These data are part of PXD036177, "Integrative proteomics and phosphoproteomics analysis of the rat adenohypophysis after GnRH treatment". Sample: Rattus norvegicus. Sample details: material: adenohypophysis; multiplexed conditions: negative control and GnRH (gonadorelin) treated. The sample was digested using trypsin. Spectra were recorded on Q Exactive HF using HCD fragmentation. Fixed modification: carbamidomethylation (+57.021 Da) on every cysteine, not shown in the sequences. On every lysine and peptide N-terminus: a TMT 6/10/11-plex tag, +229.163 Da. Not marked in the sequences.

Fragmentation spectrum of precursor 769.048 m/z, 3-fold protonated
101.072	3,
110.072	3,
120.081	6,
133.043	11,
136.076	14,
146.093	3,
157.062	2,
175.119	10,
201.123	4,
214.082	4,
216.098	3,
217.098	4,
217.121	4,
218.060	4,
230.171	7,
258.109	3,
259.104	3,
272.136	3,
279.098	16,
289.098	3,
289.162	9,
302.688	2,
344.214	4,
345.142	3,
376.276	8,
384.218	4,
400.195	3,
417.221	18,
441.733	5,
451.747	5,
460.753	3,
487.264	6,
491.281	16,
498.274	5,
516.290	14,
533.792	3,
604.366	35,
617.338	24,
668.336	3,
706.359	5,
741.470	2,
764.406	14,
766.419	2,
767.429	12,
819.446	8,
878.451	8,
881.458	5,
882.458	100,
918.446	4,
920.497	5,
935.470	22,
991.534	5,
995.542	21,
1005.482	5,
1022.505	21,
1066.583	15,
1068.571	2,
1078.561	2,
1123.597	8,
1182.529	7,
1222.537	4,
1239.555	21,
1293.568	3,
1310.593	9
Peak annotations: 175.119 = y1 +R | 289.162 = y2 +N | 417.221 = y3 +Q | 516.290 = y4 +V | 617.338 = y5 +T | 764.406 = y6 +F | 878.451 = y7 +N | 935.470 = y8 +G | 1022.505 = y9 +S | 1182.529 = y10 +C | 1239.555 = y11 +G | 1310.593 = y12 +A | 344.214 = b1 +N | 491.281 = b2 +F | 604.366 = b3 +L | 767.429 = b4 +Y | 882.458 = b5 +D | 995.542 = b6 +I | 1066.583 = b7 +A | 1123.597 = b8 +G | 272.136 = y2-NH3 | 400.195 = y3-NH3 | 918.446 = y8-NH3 | 1005.482 = y9-NH3 | 1222.537 = y11-NH3 | 1293.568 = y12-NH3 | 201.123 = int. TV | 218.060 = int. GC | 259.104 = int. SGN | 279.098 = int. YD | 289.098 = int. AGC | 101.072 = immonium Q | 120.081 = immonium F | 133.043 = immonium C(cam) | 136.076 = immonium Y | 230.171 = cleaved tag
Best match: NFLYDIAGCSGNFTVQNR 99%
Modified residues: only the fixed ones | Molecular formula: C98[13C]4H154N27[15N]O31S | Theoretical neutral mass: 2304.1160 Da | Bonds covered: 17 of 17 | From protein: GMP synthase [glutamine-hydrolyzing] (Gmps, Q4V7C6) | Taxon: Rattus norvegicus | Measured neutral mass: 2304.122 Da